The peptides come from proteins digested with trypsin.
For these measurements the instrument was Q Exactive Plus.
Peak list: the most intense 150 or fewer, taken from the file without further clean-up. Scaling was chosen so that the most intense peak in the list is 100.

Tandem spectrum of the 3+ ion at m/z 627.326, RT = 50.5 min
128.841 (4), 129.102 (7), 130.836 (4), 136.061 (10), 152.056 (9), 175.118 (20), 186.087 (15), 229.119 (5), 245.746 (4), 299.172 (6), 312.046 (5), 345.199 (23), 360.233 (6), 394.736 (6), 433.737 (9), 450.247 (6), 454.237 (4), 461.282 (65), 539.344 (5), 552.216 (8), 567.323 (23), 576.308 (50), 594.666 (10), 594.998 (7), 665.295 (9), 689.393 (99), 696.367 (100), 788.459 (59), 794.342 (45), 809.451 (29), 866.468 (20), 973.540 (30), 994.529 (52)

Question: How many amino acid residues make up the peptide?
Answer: A total of 16 residues.

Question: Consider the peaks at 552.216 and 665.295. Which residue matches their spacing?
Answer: They sit 113.079 apart, and that matches leucine or isoleucine (L/I) (residue mass 113.084).

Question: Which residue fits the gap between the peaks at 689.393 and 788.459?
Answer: Subtraction gives 99.066, which matches the residue mass of valine (V) (99.068).

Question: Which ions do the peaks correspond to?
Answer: 175.118 [y_1]; 186.087 [internal-GQ]; 229.119 [internal-EV]; 299.172 [internal-LGQ]; 345.199 [y_6++]; 360.233 [y_3]; 394.736 [y_7++]; 433.737 [b_8-H3PO4++]; 450.247 [y_8-NH3++]; 454.237 [b_4-H3PO4]; 461.282 [y_4]; 552.216 [b_4]; 567.323 [b_5-H3PO4]; 576.308 [y_5]; 594.666 [prec-H3PO4+++]; 594.998 [prec-H3PO4+++ isotope]; 665.295 [b_5]; 689.393 [y_6]; 696.367 [b_6-H3PO4]; 788.459 [y_7]; 794.342 [b_6]; 809.451 [b_7-H3PO4]; 866.468 [b_8-H3PO4]; 973.540 [y_9]; 994.529 [b_9-H3PO4]

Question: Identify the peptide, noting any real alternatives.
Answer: S[+79.9663]REVLELGQVLDTGKR (99%)

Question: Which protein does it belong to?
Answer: Protein canopy homolog 4 (CNPY4, Q8N129), residues 58 to 73.